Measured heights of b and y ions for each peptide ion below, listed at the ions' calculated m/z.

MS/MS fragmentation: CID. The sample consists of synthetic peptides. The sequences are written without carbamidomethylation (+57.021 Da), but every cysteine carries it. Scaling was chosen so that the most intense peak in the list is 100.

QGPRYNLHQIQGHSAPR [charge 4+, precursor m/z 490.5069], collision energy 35
172.108	1	y3²⁺
175.119	4	y1
186.087	2	b2
220.124	1	b4²⁺
251.465	1	y7³⁺
272.172	14	y2
283.140	2	b3
284.154	16	y5²⁺
289.159	2	y8³⁺
301.656	1	b5²⁺
312.664	12	y6²⁺
322.835	4	b8³⁺
343.209	15	y3
365.521	2	b9³⁺
376.694	10	y7²⁺
377.532	34	y10³⁺
403.216	7	b10³⁺
415.219	12	b7²⁺
415.227	12	y11³⁺
430.241	100	y4
433.236	34	y8²⁺
445.902	2	b11³⁺
453.241	13	y12³⁺
464.909	3	b12³⁺
483.749	42	b8²⁺
497.265	13	y9²⁺
507.595	3	y13³⁺
510.596	19	b13³⁺
539.606	34	b14³⁺
547.778	15	b9²⁺
559.629	2	y14³⁺
563.285	4	b15³⁺
565.794	45	y10²⁺
567.300	13	y5
591.980	20	y15³⁺
595.636	17	b16³⁺
602.305	1	b5
604.320	8	b10²⁺
622.336	10	y11²⁺
624.321	19	y6
668.349	5	b11²⁺
679.358	11	y12²⁺
696.860	9	b12²⁺
716.347	5	b6
752.380	10	y7
829.432	9	b7
865.464	2	y8
887.466	1	y15²⁺
966.490	1	b8
993.522	1	y9

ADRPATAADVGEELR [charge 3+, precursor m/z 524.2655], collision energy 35
175.119	2	y1
187.071	1	b2
209.126	1	y3²⁺
220.616	1	b4²⁺
256.135	1	b5²⁺
273.648	1	y4²⁺
288.203	4	y2
302.158	1	y5²⁺
306.659	1	b6²⁺
342.177	3	b7²⁺
343.172	2	b3
351.693	8	y6²⁺
377.696	13	b8²⁺
409.206	4	y7²⁺
417.246	7	y3
435.209	23	b9²⁺
440.225	1	b4
444.725	4	y8²⁺
480.243	1	y9²⁺
484.743	100	b10²⁺
513.254	11	b11²⁺
530.767	1	y10²⁺
546.288	12	y4
566.286	1	y11²⁺
577.775	6	b12²⁺
603.310	81	y5
612.310	2	b6
614.812	1	y12²⁺
642.297	5	b13²⁺
683.347	4	b7
692.863	1	y13²⁺
698.839	8	b14²⁺
702.378	7	y6
750.376	1	y14²⁺
754.384	4	b8
817.405	7	y7
869.411	13	b9
888.442	1	y8
959.479	1	y9
968.480	1	b10
1025.501	1	b11
1131.564	1	y11
1154.544	1	b12
1283.586	1	b13

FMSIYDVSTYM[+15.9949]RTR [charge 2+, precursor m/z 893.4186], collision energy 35
276.167	4	y2
279.116	5	b2
366.148	12	b3
432.268	3	y3
479.232	13	b4
515.261	100	y8²⁺
572.774	3	y9²⁺
579.303	5	y4
642.296	2	b5
654.306	3	y10²⁺
710.848	8	y11²⁺
742.366	2	y5
754.364	8	y12²⁺
757.323	32	b6
806.363	14	b13²⁺
819.884	14	y13²⁺
843.414	24	y6
856.391	12	b7
930.446	5	y7
943.423	4	b8
1029.515	43	y8
1044.471	2	b9
1144.542	3	y9
1207.534	1	b10
1307.605	3	y10
1354.569	2	b11
1420.689	1	y11
1510.671	4	b12
1611.718	9	b13
1638.761	2	y13

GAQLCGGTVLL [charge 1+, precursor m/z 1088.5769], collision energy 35
370.208	2	b4
445.302	1	y4
502.324	1	y5
530.239	4	b5
559.345	2	y6
587.261	3	b6
644.282	5	b7
719.376	9	y7
745.330	7	b8
832.460	7	y8
844.398	74	b9
957.482	100	b10
960.518	7	y9